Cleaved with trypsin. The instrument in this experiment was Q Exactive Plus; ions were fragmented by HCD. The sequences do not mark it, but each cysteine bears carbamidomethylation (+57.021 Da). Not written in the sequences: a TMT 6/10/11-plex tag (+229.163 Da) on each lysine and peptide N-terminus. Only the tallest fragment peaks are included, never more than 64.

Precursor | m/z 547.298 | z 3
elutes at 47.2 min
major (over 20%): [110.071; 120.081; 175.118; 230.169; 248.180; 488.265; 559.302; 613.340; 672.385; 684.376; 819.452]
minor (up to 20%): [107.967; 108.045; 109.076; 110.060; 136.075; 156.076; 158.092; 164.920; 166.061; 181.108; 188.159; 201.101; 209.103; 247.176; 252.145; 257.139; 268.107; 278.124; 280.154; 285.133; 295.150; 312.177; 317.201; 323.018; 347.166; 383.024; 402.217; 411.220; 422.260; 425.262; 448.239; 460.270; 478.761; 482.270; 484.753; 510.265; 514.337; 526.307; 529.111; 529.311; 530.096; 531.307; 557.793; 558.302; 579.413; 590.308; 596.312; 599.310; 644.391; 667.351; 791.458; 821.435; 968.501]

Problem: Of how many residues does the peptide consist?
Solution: Residue count: 13.

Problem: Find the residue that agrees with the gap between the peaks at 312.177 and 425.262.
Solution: Difference 113.085, in line with leucine or isoleucine (L/I) (residue mass 113.084).

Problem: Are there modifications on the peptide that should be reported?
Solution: No reportable modification.

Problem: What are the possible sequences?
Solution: SGNALFHASTLHR
Estimated confidence: almost certain

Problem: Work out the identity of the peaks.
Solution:
- 110.071: Imm-H
- 559.302: b4
- 672.385: b5
- 120.081: Imm-F
- 684.376: y6
- 175.118: y1
- 230.169: cleaved tag
- 488.265: b3
- 613.340: y5
- 819.452: b6
- 531.307: a4
- 821.435: y7
- 209.103: internal HA
- 644.391: a5
- 791.458: a6
- 411.220: y7^2
- 968.501: y8
- 295.150: y2-17
- 285.133: internal FH
- 158.092: y1-17
- 181.108: internal HA-28
- 478.761: b7^2
- 257.139: internal FH-28
- 312.177: y2
- 526.307: y4
- 460.270: a3
- 667.351: y6-17
- 402.217: y7-18^2
- 317.201: b1
- 596.312: y5-17
- 557.793: b9^2
- 599.310: b10-18^2
- 484.753: y8^2
- 425.262: y3

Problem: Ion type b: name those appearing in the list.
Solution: b1, b3, b4, b5, b6, b7 and b9.

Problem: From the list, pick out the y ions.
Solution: y1, y2, y3, y4, y5, y6, y7 and y8.

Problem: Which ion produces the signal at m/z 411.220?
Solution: At m/z 411.220: y7^2, corresponding to the last 7 residues (HASTLHR), charge 2+.

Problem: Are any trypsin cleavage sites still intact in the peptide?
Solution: Count: 0.